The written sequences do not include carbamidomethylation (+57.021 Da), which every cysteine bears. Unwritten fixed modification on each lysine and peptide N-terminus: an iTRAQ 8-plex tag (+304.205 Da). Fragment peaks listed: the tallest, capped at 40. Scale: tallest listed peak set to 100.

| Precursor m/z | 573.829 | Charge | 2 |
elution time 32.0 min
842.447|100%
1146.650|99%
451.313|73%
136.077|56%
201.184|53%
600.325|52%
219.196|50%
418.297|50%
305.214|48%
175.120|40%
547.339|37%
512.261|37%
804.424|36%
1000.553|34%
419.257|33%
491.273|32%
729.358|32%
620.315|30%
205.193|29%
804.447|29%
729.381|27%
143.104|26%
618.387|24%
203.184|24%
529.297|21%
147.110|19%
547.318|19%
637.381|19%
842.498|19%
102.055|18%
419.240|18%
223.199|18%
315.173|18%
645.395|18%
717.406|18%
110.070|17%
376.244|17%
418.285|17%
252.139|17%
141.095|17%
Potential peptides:
  IEAPWAR, probability 0.95
Molecular formula: C46[13C]7H83N14[15N]O13 | Calculated monoisotopic mass: 1145.6500 Da | Taxon: Felis catus
Ions assigned:
842.447|100% ?
1146.650|99% ?
451.313|73% ?
136.077|56% ?
201.184|53% ?
600.325|52% y5+
219.196|50% ?
418.297|50% b1+
305.214|48% intact tag
175.120|40% y1+
547.339|37% b2+
512.261|37% y4-NH3+
804.424|36% ?
1000.553|34% ?
419.257|33% ?
491.273|32% ?
729.358|32% y6+
620.315|30% ?
205.193|29% ?
804.447|29% ?
729.381|27% ?
143.104|26% ?
618.387|24% b3+
203.184|24% ?
529.297|21% y4+
147.110|19% ?
547.318|19% ?
637.381|19% ?
842.498|19% ?
102.055|18% imm E
419.240|18% ?
223.199|18% ?
315.173|18% ?
645.395|18% ?
717.406|18% ?
110.070|17% ?
376.244|17% ?
418.285|17% ?
252.139|17% ?
141.095|17% ?

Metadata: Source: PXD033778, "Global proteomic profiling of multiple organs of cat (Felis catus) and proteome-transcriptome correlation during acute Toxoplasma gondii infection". Taxon: Felis catus. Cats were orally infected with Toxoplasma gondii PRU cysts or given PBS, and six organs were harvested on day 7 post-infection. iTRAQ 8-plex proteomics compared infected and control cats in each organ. Experimental condition: time: 7 days post-infection. Cleaved with trypsin. Instrument = TripleTOF 5600.